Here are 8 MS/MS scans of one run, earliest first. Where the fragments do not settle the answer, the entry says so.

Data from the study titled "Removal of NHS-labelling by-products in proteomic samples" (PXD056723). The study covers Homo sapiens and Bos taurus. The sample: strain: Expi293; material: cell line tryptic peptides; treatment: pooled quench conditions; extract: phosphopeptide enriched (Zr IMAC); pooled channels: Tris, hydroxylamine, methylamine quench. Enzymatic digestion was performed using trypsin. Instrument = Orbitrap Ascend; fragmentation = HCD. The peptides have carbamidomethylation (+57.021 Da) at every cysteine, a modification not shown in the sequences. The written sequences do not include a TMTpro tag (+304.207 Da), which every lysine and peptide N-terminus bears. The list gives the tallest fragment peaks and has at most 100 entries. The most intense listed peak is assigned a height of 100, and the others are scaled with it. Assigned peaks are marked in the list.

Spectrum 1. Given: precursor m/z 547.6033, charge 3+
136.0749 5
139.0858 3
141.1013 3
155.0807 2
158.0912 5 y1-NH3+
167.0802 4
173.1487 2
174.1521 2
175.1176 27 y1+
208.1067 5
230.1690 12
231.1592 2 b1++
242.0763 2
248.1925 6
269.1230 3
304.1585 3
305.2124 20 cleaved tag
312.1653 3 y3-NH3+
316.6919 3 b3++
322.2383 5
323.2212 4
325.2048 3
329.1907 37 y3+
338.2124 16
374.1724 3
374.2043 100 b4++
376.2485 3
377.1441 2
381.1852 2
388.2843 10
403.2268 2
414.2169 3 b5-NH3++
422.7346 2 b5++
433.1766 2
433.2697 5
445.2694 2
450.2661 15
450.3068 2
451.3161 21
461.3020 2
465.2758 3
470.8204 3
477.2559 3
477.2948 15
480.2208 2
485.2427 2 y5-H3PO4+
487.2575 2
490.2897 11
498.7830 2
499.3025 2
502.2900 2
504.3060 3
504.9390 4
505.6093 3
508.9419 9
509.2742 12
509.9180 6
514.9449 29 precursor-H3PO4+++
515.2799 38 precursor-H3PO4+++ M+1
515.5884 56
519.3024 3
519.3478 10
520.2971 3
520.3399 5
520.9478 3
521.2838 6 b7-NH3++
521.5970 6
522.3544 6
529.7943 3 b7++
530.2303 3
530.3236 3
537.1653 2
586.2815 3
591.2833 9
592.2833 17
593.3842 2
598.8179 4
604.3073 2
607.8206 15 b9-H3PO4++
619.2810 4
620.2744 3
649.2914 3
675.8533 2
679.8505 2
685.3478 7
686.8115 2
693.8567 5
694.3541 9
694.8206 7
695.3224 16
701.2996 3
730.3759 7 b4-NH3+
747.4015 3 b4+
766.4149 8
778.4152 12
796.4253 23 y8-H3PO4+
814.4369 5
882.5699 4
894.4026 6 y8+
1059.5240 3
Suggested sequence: RGNDPLTSS[+79.9663]PGR, probable; RGNDPLTS[+79.9663]SPGR, outside chance
Positional isomers that this scan does not fully resolve.

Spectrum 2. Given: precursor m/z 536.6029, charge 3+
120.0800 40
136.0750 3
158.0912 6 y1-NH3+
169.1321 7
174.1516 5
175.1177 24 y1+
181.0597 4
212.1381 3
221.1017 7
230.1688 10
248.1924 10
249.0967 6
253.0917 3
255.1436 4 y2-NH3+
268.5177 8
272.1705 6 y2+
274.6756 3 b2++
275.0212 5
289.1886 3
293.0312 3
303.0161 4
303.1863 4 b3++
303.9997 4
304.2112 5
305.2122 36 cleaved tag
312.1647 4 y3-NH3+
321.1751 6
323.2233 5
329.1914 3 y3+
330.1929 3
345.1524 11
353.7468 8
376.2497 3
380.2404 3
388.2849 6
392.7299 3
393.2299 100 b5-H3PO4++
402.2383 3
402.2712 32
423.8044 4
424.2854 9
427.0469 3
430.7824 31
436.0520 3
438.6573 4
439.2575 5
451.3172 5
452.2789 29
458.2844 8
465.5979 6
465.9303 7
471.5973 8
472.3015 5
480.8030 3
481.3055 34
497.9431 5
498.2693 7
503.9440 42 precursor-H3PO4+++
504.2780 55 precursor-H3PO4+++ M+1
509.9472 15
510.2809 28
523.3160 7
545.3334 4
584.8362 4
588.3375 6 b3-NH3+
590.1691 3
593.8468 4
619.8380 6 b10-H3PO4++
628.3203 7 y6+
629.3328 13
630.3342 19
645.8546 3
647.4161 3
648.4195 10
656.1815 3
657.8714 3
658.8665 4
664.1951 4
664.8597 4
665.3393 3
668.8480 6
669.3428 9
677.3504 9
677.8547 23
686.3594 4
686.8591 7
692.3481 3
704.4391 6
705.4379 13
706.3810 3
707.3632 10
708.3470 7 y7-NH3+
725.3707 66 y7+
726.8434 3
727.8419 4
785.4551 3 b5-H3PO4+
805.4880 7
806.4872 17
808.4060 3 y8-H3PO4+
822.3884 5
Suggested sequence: SRGPT[+79.9663]PPAMGPR, secure
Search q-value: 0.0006

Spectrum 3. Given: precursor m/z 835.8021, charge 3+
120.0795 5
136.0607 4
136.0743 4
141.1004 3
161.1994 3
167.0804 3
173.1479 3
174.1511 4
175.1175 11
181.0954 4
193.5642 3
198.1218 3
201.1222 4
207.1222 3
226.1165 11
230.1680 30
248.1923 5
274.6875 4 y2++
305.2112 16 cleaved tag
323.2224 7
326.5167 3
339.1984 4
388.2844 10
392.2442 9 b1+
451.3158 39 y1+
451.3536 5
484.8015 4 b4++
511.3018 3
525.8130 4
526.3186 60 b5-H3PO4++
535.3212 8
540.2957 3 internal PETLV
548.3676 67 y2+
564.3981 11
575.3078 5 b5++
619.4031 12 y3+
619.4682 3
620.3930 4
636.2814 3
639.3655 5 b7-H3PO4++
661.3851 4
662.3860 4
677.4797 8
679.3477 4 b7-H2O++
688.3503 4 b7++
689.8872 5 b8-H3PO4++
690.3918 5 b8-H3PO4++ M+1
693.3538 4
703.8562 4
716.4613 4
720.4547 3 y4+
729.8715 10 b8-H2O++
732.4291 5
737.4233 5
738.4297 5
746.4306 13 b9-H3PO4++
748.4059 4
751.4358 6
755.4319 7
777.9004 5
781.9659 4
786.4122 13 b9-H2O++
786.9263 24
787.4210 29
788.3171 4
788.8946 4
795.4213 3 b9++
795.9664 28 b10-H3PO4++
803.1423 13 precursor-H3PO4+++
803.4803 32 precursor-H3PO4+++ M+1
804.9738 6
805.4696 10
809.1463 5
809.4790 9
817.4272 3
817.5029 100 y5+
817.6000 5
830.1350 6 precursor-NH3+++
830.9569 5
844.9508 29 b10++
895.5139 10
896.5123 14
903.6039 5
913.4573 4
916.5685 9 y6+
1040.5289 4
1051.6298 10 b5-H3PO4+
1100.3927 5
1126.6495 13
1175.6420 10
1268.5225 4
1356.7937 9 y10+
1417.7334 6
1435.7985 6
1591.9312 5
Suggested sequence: SSGKT[+79.9663]PETLVPTAPK, secure
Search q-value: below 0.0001

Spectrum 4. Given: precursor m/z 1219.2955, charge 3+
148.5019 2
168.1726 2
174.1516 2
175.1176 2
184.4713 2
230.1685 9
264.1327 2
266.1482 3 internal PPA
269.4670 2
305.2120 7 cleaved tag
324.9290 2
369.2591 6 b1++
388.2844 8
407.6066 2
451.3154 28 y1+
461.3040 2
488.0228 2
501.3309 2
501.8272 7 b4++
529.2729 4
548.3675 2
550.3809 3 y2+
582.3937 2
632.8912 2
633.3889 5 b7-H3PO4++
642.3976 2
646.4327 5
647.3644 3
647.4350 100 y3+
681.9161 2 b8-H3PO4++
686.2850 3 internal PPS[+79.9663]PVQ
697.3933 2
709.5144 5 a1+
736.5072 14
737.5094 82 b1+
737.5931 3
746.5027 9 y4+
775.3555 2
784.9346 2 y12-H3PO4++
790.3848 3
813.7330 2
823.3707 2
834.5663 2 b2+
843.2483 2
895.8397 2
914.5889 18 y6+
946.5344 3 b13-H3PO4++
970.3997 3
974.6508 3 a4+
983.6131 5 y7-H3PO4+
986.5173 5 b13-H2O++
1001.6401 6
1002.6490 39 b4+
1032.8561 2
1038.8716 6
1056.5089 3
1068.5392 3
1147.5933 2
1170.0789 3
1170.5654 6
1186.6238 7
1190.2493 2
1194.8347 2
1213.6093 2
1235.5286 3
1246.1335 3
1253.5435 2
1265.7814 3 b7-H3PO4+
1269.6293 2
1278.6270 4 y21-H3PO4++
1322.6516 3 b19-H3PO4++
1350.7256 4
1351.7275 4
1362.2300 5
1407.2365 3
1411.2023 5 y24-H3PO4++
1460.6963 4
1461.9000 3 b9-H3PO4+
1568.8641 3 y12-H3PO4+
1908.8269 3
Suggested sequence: KPPAPPS[+79.9663]PVQSQSPSTNWS[+79.9663]PAVPVK, probable

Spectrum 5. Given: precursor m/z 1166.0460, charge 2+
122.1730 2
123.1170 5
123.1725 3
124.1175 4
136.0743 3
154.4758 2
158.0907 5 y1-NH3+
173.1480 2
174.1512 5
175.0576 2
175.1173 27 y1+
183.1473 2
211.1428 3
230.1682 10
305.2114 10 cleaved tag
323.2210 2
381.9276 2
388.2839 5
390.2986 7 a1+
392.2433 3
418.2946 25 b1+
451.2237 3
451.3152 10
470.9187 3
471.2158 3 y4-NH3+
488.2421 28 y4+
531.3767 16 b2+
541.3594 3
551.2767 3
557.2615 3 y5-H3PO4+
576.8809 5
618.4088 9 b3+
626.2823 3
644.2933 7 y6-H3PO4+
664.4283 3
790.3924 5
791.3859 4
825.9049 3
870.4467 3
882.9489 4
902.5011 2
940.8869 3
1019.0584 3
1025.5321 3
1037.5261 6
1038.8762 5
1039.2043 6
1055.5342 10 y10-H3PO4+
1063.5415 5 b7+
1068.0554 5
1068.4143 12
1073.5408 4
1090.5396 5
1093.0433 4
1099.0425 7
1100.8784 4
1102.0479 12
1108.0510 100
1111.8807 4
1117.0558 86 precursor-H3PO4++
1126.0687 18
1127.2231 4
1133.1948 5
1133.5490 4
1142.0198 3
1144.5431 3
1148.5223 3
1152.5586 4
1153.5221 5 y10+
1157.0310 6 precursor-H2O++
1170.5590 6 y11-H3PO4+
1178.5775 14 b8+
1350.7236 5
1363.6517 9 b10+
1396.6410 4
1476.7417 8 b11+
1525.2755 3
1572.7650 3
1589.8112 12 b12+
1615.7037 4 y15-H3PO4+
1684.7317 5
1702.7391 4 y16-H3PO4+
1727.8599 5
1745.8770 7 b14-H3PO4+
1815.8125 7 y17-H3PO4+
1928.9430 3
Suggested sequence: LLSSNEDDANILSS[+79.9663]PTDR, probable

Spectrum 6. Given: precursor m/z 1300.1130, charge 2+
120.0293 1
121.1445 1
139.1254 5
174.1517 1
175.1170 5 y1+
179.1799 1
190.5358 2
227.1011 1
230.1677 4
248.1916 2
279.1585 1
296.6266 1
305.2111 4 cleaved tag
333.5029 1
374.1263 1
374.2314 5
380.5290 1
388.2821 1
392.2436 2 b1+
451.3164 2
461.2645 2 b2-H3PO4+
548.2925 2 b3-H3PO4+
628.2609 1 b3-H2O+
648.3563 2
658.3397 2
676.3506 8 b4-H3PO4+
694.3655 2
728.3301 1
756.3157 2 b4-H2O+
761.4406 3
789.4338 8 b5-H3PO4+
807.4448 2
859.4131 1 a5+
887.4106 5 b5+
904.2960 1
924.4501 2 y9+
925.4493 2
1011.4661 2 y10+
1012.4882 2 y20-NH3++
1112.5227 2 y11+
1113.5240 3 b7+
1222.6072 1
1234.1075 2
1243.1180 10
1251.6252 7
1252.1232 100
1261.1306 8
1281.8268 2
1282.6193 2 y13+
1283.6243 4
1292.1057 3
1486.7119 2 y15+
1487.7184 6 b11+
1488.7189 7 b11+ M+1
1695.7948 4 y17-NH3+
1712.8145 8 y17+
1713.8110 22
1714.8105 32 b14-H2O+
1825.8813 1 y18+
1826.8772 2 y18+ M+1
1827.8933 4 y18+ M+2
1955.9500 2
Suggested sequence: SS[+79.9663]SQIPEGFGLTSGGSNYSLAR, uncertain; S[+79.9663]SSQIPEGFGLTSGGSNYSLAR, outside chance; SSS[+79.9663]QIPEGFGLTSGGSNYSLAR, outside chance
Positional isomers that this scan does not fully resolve.

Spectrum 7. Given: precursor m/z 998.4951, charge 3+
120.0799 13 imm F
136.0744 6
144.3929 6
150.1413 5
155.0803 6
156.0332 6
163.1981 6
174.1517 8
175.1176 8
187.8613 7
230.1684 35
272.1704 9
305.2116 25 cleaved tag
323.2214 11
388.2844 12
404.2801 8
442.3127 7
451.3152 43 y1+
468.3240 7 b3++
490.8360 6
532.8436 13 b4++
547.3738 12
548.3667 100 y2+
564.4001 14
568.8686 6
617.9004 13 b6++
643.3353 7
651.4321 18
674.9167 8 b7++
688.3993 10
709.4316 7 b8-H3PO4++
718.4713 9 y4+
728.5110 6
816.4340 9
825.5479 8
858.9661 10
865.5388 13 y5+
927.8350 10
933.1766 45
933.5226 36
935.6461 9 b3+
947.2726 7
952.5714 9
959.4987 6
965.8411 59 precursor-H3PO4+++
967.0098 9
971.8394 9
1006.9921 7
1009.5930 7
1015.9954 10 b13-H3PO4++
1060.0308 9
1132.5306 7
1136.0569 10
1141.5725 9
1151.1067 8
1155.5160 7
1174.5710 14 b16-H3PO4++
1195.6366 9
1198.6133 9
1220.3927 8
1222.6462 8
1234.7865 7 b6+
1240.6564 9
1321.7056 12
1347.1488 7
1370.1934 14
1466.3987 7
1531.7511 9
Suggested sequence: KVVEAVNS[+79.9663]DS[+79.9663]DSEFGIPK, uncertain; KVVEAVNS[+79.9663]DSDS[+79.9663]EFGIPK, outside chance; KVVEAVNSDS[+79.9663]DS[+79.9663]EFGIPK, outside chance
Positional isomers that this scan does not fully resolve.

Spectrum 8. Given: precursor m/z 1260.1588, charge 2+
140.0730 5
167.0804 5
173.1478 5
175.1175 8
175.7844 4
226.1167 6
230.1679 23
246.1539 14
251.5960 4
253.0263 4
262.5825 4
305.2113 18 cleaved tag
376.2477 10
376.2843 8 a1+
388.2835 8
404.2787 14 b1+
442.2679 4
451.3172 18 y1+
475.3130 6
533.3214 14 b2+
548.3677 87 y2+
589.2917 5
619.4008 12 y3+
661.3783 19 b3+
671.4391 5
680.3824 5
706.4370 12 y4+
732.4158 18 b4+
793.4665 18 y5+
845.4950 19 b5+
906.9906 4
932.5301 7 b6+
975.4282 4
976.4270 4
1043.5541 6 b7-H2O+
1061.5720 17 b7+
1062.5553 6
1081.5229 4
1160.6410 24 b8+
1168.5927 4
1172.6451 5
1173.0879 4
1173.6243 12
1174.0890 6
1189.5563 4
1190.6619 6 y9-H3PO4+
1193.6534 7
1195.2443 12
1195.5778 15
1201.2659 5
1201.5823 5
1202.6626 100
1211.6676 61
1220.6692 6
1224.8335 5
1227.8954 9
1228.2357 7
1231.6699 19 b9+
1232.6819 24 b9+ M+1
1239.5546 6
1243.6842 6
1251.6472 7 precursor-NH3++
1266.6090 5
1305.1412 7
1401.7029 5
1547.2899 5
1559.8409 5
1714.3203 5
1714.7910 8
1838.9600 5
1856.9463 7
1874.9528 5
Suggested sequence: VEQALSEVASS[+79.9663]LQSSAPK, uncertain; VEQALSEVAS[+79.9663]SLQSSAPK, uncertain
Positional isomers that this scan does not fully resolve.